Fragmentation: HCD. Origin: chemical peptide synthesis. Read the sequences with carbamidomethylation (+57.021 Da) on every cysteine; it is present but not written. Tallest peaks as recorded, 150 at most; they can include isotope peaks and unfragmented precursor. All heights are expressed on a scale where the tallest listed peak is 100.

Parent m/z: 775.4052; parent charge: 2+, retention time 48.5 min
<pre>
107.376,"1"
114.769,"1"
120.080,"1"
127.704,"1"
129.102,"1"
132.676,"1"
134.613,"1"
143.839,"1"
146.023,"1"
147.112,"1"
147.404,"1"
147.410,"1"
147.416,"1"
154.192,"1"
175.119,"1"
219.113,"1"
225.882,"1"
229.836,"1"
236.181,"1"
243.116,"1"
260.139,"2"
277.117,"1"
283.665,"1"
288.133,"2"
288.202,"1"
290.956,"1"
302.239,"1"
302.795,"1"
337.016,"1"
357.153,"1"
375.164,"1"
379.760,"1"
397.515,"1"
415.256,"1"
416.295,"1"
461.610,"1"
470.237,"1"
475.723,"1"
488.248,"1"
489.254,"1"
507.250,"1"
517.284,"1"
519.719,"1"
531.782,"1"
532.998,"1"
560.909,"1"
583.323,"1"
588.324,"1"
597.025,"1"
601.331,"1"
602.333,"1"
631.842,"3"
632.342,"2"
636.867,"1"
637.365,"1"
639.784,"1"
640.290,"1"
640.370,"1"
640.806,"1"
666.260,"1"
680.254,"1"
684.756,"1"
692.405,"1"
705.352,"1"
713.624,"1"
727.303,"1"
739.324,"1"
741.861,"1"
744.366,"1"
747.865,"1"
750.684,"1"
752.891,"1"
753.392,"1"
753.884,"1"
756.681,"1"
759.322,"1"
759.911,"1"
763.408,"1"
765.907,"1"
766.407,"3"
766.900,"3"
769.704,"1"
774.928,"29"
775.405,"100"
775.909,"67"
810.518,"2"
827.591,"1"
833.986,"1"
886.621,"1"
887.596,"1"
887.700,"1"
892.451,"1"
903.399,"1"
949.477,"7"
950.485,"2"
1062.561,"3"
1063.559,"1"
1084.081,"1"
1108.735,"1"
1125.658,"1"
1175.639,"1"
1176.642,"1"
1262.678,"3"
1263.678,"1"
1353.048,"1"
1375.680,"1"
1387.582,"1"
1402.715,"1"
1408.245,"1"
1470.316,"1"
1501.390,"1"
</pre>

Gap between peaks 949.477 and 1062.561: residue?
A gap of 113.084 fits leucine or isoleucine (L/I), residue mass 113.084.

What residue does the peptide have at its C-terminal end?
Arginine, R.

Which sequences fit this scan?
TWSLLGEMSEKLR
Confidence in the match: 99%

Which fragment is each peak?
775.405: parent²⁺
775.909: parent²⁺ iso1
949.477: y8
1262.678: y11
1062.561: y9
631.842: y11²⁺
288.133: b2
950.485: y8 iso1
260.139: a2
632.342: y11²⁺ iso1
1263.678: y11 iso1
470.237: b4-H2O
1063.559: y9 iso1
488.248: b4
892.451: y7
763.408: y6
583.323: b5-H2O
601.331: b5
357.153: b3-H2O
375.164: b3
1175.639: y10
175.119: y1
1176.642: y10 iso1
531.782: y9²⁺
489.254: b4 iso1
1375.680: b12
416.295: y3
588.324: y10²⁺
602.333: b5 iso1
288.202: y2